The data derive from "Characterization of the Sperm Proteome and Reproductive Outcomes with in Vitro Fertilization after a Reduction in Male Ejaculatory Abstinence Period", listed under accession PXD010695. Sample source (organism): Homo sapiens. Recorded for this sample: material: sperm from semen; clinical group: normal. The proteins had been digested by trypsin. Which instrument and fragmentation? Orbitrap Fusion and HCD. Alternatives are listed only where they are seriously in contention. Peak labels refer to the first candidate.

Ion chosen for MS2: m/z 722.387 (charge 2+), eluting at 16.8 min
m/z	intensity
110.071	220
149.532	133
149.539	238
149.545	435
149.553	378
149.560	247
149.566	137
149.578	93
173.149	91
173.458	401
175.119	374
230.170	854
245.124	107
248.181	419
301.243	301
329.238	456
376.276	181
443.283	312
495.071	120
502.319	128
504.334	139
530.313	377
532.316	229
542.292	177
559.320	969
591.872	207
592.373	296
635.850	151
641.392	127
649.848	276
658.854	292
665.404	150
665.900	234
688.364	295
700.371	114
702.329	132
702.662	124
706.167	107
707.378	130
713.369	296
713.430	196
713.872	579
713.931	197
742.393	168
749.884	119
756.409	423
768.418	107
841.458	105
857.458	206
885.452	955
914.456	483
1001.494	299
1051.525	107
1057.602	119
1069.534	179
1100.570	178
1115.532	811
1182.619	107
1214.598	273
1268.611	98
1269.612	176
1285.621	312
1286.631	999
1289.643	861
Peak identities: 559.320 [y5], 885.452 [b6], 230.170 [cleaved tag], 1115.532 [y10], 713.872 [parent-NH3 2+], 914.456 [y8], 329.238 [b1], 756.409 [b5], 530.313 [b3], 175.119 [y1], 443.283 [b2], 301.243 [a1], 1001.494 [y9], 688.364 [y6], 857.458 [a6], 1069.534 [b8], 542.292 [y5-NH3], 502.319 [a3], 1182.619 [b9], 1051.525 [b8-H2O], 245.124 [y2-NH3]
Rank 1: (tmt)-VNSPEEPSLSR
Chance of being right: 0.99
Modifications: a TMT 6/10/11-plex tag on the N-terminus; Elemental formula: C58[13C]4H103N16[15N]O22; Theoretical neutral mass: 1442.7568 Da; Share of listed intensity explained: 46%; Bonds covered: 8 of 10; Source protein: Bifunctional epoxide hydrolase 2 (EPHX2, P34913); Location: 430-440; Protein's organism: Homo sapiens; Measured neutral mass: 1442.759 Da; Specificity: one end was not made by the enzyme; Order not fixed by the main ion series: P4-E5, P7-S8